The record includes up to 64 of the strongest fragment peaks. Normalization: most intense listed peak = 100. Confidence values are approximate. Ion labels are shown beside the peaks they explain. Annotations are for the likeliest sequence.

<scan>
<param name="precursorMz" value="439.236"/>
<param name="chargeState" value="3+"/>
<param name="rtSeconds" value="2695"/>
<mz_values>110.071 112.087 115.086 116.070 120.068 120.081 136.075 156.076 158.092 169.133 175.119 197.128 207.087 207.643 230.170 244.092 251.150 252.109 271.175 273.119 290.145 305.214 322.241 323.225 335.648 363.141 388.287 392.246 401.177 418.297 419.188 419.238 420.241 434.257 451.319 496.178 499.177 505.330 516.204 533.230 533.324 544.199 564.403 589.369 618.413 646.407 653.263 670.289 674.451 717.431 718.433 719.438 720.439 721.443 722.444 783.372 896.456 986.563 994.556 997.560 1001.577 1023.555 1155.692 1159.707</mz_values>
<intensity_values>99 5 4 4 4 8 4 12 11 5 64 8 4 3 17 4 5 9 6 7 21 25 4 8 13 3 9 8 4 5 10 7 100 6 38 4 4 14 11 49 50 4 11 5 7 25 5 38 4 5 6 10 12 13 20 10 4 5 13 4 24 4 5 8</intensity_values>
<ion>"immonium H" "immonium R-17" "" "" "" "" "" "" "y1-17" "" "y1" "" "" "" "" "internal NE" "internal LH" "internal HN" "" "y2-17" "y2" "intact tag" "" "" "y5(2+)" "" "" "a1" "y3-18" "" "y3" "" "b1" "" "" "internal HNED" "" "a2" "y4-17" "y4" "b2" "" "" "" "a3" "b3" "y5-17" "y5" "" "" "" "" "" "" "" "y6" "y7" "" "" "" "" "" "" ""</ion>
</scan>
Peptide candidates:
1. (tmtpro)-DLLHNEDR - 99%
Theoretical neutral mass: 1314.6853 Da
Intensity explained: 66%
Bond coverage: 7 of 7
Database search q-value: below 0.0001
Neutral mass: 1314.686 Da
Order taken from the database: none

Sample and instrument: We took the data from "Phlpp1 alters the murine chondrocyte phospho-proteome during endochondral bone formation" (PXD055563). Source species: Mus musculus. Experimental condition: material: chondrocytes; extract: total protein (unenriched); fraction: 05. Proteins were digested with trypsin. The experiment used Orbitrap Fusion Lumos as its mass spectrometer.